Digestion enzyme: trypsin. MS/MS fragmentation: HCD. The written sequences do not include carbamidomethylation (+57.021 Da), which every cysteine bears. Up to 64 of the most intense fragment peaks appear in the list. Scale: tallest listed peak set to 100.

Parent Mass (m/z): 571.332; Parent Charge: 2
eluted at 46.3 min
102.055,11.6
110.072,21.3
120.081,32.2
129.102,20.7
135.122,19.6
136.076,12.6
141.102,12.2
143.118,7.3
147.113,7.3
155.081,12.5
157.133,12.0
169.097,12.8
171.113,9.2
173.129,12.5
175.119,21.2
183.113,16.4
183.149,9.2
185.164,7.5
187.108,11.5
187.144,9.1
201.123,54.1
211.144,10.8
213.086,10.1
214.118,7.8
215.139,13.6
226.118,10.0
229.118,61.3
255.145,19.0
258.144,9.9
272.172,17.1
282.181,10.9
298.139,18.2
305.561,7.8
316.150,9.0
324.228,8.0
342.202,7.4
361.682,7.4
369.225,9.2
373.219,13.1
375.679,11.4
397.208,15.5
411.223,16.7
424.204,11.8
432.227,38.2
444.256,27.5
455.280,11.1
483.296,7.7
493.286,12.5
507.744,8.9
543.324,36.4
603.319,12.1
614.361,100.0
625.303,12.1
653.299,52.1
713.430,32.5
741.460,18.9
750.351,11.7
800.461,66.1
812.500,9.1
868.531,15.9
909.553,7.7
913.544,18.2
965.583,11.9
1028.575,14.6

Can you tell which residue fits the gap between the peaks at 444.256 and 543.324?
That is a gap of 99.068, so it matches valine (V) (residue mass 99.068).

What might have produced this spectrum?
IDISVAVATPR - 99%

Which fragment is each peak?
175.119,y1
272.172,y2
373.219,y3
444.256,y4
543.324,y5
614.361,y6
713.430,y7
800.461,y8
913.544,y9
1028.575,y10
229.118,b2
342.202,b3
255.145,y2-NH3
411.223,b4-H2O
201.123,a2
143.118,VA-CO internal
169.097,SV-H2O internal
171.113,VA internal
187.108,SV internal
258.144,SVA internal
298.139,DIS-H2O internal
316.150,DIS internal

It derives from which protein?
Dihydrolipoyllysine-residue succinyltransferase component of 2-oxoglutarate dehydrogenase complex, mitochondrial (Dlst, Q9D2G2), residues 316 to 326.

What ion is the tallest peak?
The identity of the m/z 614.361 peak is y6: the last 6 residues (AVATPR), charge 1+.

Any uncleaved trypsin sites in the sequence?
None were missed.

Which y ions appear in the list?
y1, y2, y3, y4, y5, y6, y7, y8, y9 and y10.